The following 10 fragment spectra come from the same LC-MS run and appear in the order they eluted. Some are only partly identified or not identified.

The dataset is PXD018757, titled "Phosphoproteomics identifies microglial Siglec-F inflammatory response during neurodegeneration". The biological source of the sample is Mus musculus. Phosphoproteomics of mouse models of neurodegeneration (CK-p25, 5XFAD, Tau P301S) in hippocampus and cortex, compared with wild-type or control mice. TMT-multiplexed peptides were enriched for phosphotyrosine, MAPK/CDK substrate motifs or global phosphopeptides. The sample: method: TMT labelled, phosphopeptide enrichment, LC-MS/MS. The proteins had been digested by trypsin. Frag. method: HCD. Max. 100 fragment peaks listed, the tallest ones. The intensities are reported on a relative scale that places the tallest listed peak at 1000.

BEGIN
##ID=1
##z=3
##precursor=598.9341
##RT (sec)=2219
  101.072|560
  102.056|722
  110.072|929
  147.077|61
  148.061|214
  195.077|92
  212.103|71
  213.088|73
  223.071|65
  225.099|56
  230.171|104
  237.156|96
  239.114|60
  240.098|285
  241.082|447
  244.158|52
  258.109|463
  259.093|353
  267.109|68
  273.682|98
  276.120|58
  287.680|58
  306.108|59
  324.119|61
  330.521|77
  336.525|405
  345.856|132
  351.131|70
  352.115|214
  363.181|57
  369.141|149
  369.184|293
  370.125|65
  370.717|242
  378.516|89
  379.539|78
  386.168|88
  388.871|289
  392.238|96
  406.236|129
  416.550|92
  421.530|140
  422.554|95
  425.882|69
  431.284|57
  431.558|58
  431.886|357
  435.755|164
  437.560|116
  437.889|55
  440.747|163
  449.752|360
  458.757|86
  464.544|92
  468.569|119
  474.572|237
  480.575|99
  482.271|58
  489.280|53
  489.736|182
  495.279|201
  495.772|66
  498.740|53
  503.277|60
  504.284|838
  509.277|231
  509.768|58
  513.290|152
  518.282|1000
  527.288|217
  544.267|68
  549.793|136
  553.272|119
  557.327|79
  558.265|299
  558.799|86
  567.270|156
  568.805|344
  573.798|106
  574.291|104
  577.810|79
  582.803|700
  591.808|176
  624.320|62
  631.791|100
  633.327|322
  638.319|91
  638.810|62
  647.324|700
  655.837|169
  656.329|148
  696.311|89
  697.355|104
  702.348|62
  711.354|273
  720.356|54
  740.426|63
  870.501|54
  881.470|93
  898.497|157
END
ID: (tmt)-SRTPS(ph)ASHEEQQE
Conf.: 95%
Alternative assignments: none found
Elemental formula: C66[13C]4H113N21[15N]O31P | Share of listed intensity explained: 45% | Source protein: Small glutamine-rich tetratricopeptide repeat-containing protein alpha (Sgta, Q8BJU0)
Peak labels: 101.072 imm Q, 102.056 imm E, 110.072 imm H, 148.061 y1, 230.171 intact tag, 237.156 b2^2, 258.109 y2-H2O, 259.093 y2-NH3, 276.120 y2, 287.680 b3^2, 370.717 b5-H3PO4^2, 386.168 y3-H2O, 406.236 b6-H3PO4^2, 449.752 b7-H3PO4^2, 489.736 b7-H2O^2, 498.740 b7^2, 518.282 b8-H3PO4^2, 557.327 b3-NH3, 558.265 b8-H2O^2, 567.270 b8^2, 582.803 b9-H3PO4^2, 631.791 b9^2, 647.324 b10-H3PO4^2, 696.311 b10^2, 711.354 b11-H3PO4^2, 740.426 b5-H3PO4, 898.497 b7-H3PO4

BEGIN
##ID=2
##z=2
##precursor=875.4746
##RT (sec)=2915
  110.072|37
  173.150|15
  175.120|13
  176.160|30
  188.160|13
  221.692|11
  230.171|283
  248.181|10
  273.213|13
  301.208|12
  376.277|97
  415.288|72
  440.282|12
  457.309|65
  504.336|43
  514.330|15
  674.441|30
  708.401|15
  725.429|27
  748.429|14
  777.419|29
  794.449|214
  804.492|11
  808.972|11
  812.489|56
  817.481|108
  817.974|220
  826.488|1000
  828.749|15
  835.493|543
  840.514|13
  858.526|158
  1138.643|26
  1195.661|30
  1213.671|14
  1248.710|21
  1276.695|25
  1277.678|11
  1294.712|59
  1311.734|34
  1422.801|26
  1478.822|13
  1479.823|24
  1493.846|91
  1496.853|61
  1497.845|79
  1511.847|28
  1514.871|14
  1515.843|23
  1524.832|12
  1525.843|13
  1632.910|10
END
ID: (tmt)-ARGPGGS(ph)PSGLQK(tmt)
Conf.: 99%
Alternative assignments: none found
Elemental formula: C66[13C]8H127N20[15N]2O24P | Share of listed intensity explained: 54% | Source protein: Protein phosphatase 1 regulatory subunit 14A (Ppp1r14a, Q91VC7)
Peak labels: 230.171 intact tag, 273.213 a1, 301.208 b1, 376.277 y1, 440.282 b2-NH3, 457.309 b2, 504.336 y2, 514.330 b3, 674.441 y4, 708.401 b6-NH3, 725.429 b6, 794.449 b7-H3PO4, 826.488 prec-H3PO4^2, 840.514 y6-H2O, 858.526 y6, 1138.643 y10-H3PO4, 1195.661 y11-H3PO4, 1276.695 b12-H3PO4

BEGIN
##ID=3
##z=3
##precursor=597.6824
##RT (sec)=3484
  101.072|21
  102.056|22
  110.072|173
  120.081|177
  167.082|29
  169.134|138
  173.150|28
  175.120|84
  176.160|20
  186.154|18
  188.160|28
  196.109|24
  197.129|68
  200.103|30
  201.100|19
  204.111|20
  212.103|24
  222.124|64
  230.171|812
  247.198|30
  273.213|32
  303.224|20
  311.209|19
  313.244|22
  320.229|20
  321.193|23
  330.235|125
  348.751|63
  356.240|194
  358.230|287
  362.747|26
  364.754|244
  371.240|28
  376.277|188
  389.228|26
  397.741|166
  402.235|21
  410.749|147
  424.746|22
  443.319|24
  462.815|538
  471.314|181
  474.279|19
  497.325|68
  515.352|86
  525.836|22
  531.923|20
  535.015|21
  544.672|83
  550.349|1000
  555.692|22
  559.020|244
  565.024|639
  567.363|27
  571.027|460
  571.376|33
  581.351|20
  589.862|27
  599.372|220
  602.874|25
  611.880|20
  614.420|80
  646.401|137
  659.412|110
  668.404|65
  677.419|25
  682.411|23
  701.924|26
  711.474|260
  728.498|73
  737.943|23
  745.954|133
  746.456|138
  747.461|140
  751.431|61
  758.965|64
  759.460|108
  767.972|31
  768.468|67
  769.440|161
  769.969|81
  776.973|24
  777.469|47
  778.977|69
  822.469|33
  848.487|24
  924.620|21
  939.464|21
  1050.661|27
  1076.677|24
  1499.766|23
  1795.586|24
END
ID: (tmt)-QIQTS(ph)PVPVRK(tmt)
Conf.: 98%
Alternative assignments: none found
Elemental formula: C71[13C]8H138N19[15N]2O23P | Share of listed intensity explained: 46%
Peak labels: 101.072 imm Q, 230.171 intact tag, 330.235 a1, 356.240 y4-NH3^2, 358.230 b1, 364.754 y4^2, 376.277 y1, 443.319 a2, 462.815 y6^2, 471.314 b2, 497.325 y7-H3PO4^2, 515.352 y2-NH3, 565.024 prec-H3PO4^3, 571.376 a3, 599.372 b3, 611.880 y9-H3PO4^2, 614.420 y3-NH3, 682.411 b4-H2O, 711.474 y4-NH3, 728.498 y4, 769.440 b5-H3PO4, 924.620 y6

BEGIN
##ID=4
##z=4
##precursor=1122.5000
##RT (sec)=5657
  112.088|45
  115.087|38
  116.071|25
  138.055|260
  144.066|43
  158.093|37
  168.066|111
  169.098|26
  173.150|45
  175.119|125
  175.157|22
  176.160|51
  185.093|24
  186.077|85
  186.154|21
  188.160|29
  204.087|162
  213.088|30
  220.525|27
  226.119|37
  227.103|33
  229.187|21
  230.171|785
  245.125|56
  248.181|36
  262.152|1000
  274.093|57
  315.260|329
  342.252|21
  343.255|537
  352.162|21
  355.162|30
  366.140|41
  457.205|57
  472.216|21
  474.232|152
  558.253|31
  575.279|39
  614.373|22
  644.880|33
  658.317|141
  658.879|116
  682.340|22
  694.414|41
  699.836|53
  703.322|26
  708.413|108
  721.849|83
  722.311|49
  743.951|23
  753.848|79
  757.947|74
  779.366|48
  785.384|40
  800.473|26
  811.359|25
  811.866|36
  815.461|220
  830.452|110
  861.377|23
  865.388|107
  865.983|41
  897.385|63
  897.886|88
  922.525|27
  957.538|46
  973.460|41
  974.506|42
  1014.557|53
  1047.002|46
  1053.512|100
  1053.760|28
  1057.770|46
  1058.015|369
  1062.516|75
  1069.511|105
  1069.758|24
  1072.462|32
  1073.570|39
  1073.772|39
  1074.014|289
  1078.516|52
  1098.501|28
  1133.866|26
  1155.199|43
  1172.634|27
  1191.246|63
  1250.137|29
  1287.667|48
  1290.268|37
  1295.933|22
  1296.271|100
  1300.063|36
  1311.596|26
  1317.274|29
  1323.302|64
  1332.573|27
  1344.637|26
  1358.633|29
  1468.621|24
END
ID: (tmt)-LPSSTDK(tmt)EVVDTLS(ph)NGS(ph)ETDGDDTPRDISDM(ox)TPDSR
Conf.: 40%
Alternative assignments: (tmt)-LPSSTDK(tmt)EVVDTLSNGS(ph)ET(ph)DGDDTPRDISDM(ox)TPDSR, probability 30%; (tmt)-LPSSTDK(tmt)EVVDTLS(ph)NGSET(ph)DGDDTPRDISDM(ox)TPDSR, probability 25%
The peaks do not settle the modification site.
Source protein: Trafficking protein particle complex subunit 12 (Trappc12, Q8K2L8)
Peak labels for the first candidate: 112.088 imm R-NH3, 158.093 y1-NH3, 175.119 y1, 185.093 PS internal, 213.088 PD internal, 230.171 intact tag, 245.125 y2-NH3, 262.152 y2, 315.260 a1, 343.255 b1, 457.205 y4-NH3, 474.232 y4, 558.253 y5-NH3, 575.279 y5, 614.373 b4, 658.317 y6-CH4SO, 658.879 b8^2, 703.322 y12^2, 708.413 b9^2, 721.849 y13-CH4SO^2, 722.311 y6, 753.848 y13^2, 757.947 b10^2, 779.366 y14-CH4SO^2, 811.359 y14^2, 811.866 y14^2+i, 815.461 b11^2, 830.452 b6, 865.388 y16-CH4SO^2, 865.983 b12^2, 897.385 y16^2, 897.886 y16^2+i, 922.525 b13^2, 973.460 y9-CH4SO

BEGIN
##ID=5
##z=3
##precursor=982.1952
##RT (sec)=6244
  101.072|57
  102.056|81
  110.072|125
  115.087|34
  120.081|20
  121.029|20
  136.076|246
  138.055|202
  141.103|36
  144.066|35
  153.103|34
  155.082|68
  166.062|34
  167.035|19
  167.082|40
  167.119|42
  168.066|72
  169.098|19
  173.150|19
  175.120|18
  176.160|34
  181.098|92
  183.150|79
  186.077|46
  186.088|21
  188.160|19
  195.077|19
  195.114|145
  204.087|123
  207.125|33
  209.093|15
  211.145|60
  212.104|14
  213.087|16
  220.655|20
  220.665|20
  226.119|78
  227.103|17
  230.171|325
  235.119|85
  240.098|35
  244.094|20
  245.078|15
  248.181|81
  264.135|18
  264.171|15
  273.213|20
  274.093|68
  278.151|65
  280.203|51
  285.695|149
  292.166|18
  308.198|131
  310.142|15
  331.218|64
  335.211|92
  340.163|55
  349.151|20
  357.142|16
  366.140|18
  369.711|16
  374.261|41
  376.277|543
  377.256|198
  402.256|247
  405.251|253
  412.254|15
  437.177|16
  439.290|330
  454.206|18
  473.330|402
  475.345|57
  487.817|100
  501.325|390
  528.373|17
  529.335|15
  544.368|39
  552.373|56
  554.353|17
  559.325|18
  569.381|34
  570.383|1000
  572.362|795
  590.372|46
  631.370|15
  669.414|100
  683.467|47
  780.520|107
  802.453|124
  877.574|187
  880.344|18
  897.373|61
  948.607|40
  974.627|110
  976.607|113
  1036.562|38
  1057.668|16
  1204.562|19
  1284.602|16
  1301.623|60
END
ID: (tmt)-TAVAPPPLPGANNSGSET(ph)PPPLPPK(tmt)
Conf.: 90%
Alternative assignments: none found
Elemental formula: C124[13C]8H213N30[15N]2O41P | Share of listed intensity explained: 69% | Source protein: WAS/WASL-interacting protein family member 3 (Wipf3, P0C7L0)
Peak labels: 102.056 imm E, 141.103 AP-CO internal, 155.082 PG internal, 167.119 PP-CO internal, 169.098 AP internal, 183.150 PL-CO internal, 186.088 AN internal, 195.114 PP internal, 211.145 PL internal, 226.119 PGA internal, 230.171 intact tag, 285.695 y3^2, 292.166 PPP internal, 308.198 PPL internal, 331.218 b1, 340.163 PGAN internal, 374.261 a2, 376.277 y1, 402.256 b2, 405.251 PPPL internal, 439.290 y6^2, 454.206 PGANN internal, 473.330 y2, 487.817 y7^2, 501.325 b3, 529.335 y8-H3PO4^2, 544.368 a4, 552.373 y3-H2O, 554.353 b4-H2O, 559.325 PPPLPG internal, 570.383 y3, 572.362 b4, 669.414 b5, 683.467 y4, 780.520 y5, 877.574 y6, 948.607 a8, 974.627 y7, 976.607 b8, 1057.668 y8-H3PO4

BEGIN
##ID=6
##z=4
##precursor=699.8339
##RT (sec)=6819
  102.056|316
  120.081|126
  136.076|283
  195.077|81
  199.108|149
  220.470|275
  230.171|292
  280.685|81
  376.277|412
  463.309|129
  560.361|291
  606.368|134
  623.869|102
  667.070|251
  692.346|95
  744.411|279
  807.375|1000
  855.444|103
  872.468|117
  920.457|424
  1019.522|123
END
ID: (tmt)-EFGEDLVEQNSSYVQDS(ph)PSK(tmt)
Conf.: 85%
Alternative assignments: none found
Elemental formula: C112[13C]8H185N26[15N]2O46P | Share of listed intensity explained: 78% | Source protein: mRNA cap guanine-N(7) methyltransferase (Rnmt, Q9D0L8)
Peak labels: 102.056 imm E, 120.081 imm F, 136.076 imm Y, 230.171 intact tag, 280.685 y3^2, 376.277 y1, 463.309 y2, 560.361 y3, 692.346 b4, 744.411 y5-H3PO4, 807.375 b5, 872.468 y6-H3PO4, 920.457 b6, 1019.522 b7

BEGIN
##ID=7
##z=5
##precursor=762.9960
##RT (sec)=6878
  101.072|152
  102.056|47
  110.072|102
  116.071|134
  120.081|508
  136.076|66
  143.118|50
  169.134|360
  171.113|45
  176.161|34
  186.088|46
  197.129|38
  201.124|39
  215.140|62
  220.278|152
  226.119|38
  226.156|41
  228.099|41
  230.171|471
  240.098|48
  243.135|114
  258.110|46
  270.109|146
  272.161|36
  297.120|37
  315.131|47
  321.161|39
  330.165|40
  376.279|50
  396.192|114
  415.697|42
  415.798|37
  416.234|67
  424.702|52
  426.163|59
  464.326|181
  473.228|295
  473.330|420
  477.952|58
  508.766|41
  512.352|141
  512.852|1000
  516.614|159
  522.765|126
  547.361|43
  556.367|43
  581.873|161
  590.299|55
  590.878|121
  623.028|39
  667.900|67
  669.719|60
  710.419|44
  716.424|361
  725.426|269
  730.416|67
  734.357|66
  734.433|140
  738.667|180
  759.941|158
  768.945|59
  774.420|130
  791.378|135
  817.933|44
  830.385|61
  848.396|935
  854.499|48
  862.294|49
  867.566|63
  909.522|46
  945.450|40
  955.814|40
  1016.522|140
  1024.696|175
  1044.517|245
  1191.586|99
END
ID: (tmt)-ADSSSGGGPVFSSTGILEQGLSPGDSS(ph)PPK(tmt)PK(tmt)
Conf.: 85%
Alternative assignments: (tmt)-ADSSSGGGPVFSSTGILEQGLSPGDS(ph)SPPK(tmt)PK(tmt), probability 15%
The peaks do not settle the modification site.
Elemental formula: C154[13C]12H268N38[15N]3O58P | Share of listed intensity explained: 68% | Source protein: Rho GTPase-activating protein 17 (Arhgap17, Q3UIA2)
Peak labels for the first candidate: 101.072 imm Q, 102.056 imm E, 120.081 imm F, 143.118 GI-CO internal, 169.134 PV-CO internal, 171.113 GI internal, 186.088 QG internal, 197.129 PV internal, 201.124 LS internal, 215.140 LE-CO internal, 230.171 intact tag, 240.098 EQ-H2O internal, 243.135 LE internal, 258.110 EQ internal, 270.109 PGD internal, 272.161 TGI internal, 297.120 EQG-H2O internal, 315.131 EQG internal, 376.279 y1, 415.798 y3^2, 416.234 b2, 464.326 y4^2, 473.330 y2, 512.852 y5^2, 516.614 y10^3, 547.361 y6-H3PO4^2, 590.299 b4, 590.878 y7-H3PO4^2, 725.426 y10-H3PO4^2, 734.357 b6, 768.945 y11-H3PO4^2, 774.420 y10^2, 791.378 b7, 817.933 y11^2, 830.385 b8-H2O, 848.396 b8, 945.450 b9, 1016.522 a10, 1024.696 y5, 1044.517 b10, 1191.586 b11

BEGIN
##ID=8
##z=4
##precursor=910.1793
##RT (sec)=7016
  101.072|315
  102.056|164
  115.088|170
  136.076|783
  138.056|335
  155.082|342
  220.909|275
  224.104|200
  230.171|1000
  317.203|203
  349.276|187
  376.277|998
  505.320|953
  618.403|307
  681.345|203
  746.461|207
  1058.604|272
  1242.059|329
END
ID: (tmt)-SLAES(ph)IDEALNC(cam)HPSGPM(ox)SEEPGSAQLEK(tmt)
Conf.: 40%
Alternative assignments: (tmt)-SLAESIDEALNC(cam)HPS(ph)GPM(ox)SEEPGSAQLEK(tmt), probability 10%; (tmt)-SLAESIDEALNC(cam)HPSGPM(ox)S(ph)EEPGSAQLEK(tmt), probability 10%
The peaks do not settle the modification site.
Peak labels for the first candidate: 101.072 imm Q, 102.056 imm E, 155.082 GP internal, 230.171 intact tag, 317.203 b1, 376.277 y1, 505.320 y2, 618.403 y3, 746.461 y4, 1058.604 y8

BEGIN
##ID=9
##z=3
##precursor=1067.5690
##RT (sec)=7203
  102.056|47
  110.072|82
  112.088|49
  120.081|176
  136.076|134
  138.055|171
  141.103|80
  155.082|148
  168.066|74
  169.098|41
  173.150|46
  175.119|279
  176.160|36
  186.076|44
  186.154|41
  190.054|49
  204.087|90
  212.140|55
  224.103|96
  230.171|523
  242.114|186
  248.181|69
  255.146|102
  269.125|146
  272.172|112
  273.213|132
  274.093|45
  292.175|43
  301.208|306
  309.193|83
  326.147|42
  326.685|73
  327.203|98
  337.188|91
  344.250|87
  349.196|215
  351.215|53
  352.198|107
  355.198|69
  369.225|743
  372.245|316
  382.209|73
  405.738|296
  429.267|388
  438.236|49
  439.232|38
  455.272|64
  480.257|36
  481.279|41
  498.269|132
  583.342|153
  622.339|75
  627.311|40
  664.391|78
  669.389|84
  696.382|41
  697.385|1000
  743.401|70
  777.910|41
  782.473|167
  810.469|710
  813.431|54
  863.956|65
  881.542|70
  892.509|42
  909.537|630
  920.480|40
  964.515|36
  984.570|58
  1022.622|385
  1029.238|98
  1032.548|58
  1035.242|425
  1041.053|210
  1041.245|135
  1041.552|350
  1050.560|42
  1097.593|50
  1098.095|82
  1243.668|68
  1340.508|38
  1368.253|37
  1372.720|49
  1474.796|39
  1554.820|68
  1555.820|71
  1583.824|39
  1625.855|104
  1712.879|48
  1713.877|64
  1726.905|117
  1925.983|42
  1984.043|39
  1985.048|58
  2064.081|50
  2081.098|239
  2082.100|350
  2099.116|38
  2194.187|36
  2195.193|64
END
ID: (tmt)-AAGPGNLVLPGSLTAS(ph)LEC(cam)VK(tmt)EEPPR
Conf.: 99%
Alternative assignments: none found
Elemental formula: C131[13C]8H233N34[15N]2O45PS | Share of listed intensity explained: 74% | Source protein: APC membrane recruitment protein 2 (Amer2, Q8CCJ4)
Peak labels: 102.056 imm E, 112.088 imm R-NH3, 155.082 GP internal, 175.119 y1, 224.103 PGS-H2O internal, 230.171 intact tag, 242.114 PGS internal, 255.146 y2-NH3, 269.125 PGN internal, 272.172 y2, 273.213 a1, 301.208 b1, 326.147 GPGN internal, 327.203 NLV internal, 344.250 a2, 351.215 y3-H2O, 352.198 y3-NH3, 355.198 LPGS internal, 369.225 y3, 372.245 b2, 382.209 PGNL internal, 429.267 b3, 480.257 y4-H2O, 481.279 PGNLV internal, 498.269 y4, 583.342 b5, 622.339 y8^2, 627.311 y5, 669.389 a6, 697.385 b6, 743.401 y10^2, 777.910 y11-H3PO4^2, 782.473 a7, 810.469 b7, 813.431 y12-H3PO4^2, 863.956 y13-H3PO4^2, 881.542 a8, 892.509 b8-NH3, 909.537 b8, 984.570 y6, 1022.622 b9, 1041.053 y17-H3PO4^2, 1041.552 y17-H3PO4^2+i, 1097.593 y18-H3PO4^2, 1098.095 y18-H3PO4^2+i, 1243.668 y8, 1372.720 y9, 1554.820 y11-H3PO4, 1555.820 y11-H3PO4+i, 1625.855 y12-H3PO4, 1726.905 y13-H3PO4, 1984.043 y16-H3PO4, 1985.048 y16-H3PO4+i, 2081.098 y17-H3PO4, 2082.100 y17-H3PO4+i, 2194.187 y18-H3PO4, 2195.193 y18-H3PO4+i

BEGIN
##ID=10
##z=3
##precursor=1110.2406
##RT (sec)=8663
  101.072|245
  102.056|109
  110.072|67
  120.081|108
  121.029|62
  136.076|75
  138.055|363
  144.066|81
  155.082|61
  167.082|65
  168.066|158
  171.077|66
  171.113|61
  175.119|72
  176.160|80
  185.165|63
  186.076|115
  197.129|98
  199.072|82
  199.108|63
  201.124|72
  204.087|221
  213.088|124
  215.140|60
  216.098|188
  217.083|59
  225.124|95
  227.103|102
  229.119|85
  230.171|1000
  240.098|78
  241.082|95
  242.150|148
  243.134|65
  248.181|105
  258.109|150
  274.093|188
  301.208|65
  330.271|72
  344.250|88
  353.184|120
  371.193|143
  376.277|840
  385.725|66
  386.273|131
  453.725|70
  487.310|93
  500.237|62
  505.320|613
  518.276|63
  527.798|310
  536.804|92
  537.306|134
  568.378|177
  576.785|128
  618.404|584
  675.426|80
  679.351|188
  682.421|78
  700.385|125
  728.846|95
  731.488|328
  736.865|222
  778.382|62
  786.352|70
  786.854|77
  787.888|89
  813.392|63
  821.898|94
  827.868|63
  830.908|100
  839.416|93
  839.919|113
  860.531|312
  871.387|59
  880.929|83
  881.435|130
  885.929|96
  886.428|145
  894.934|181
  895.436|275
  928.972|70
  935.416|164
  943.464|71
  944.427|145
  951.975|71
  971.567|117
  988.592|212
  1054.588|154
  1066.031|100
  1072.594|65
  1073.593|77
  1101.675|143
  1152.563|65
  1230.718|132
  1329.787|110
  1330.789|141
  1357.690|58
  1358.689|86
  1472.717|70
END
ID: (tmt)-RLSNGS(ph)IDSTDDTSQIVELQELLEK(tmt)
Conf.: 50%
Alternative assignments: (tmt)-RLS(ph)NGSIDSTDDTSQIVELQELLEK(tmt), probability 45%
The peaks do not settle the modification site.
Source protein: Liprin-alpha-2 (Ppfia2, Q8BSS9)
Peak labels for the first candidate: 101.072 imm Q, 102.056 imm E, 199.072 TD-H2O internal, 201.124 LS internal, 215.140 EL-CO internal, 216.098 SQ internal, 217.083 TD internal, 225.124 EL-H2O internal, 229.119 ID internal, 230.171 intact tag, 240.098 QE-H2O internal, 242.150 QI internal, 243.134 EL internal, 258.109 QE internal, 353.184 ELQ-H2O internal, 371.193 ELQ internal, 376.277 y1, 386.273 b1, 453.725 b6-H2O^2, 487.310 y2-H2O, 500.237 ELQE internal, 505.320 y2, 527.798 b8-H3PO4^2, 568.378 b3-H2O, 576.785 b8^2, 618.404 y3, 679.351 b11-H3PO4^2, 682.421 b4-H2O, 731.488 y4, 736.865 b12-H3PO4^2, 827.868 b13-NH3^2, 830.908 b14-H3PO4^2, 860.531 y5, 871.387 b14-NH3^2, 894.934 b15-H3PO4^2, 895.436 b15-H3PO4^2+i, 935.416 b15-NH3^2, 971.567 y6-NH3, 988.592 y6, 1054.588 b8-H3PO4, 1101.675 y7, 1152.563 b8, 1230.718 y8, 1329.787 y9, 1330.789 y9+i, 1357.690 b11-H3PO4, 1358.689 b11-H3PO4+i, 1472.717 b12-H3PO4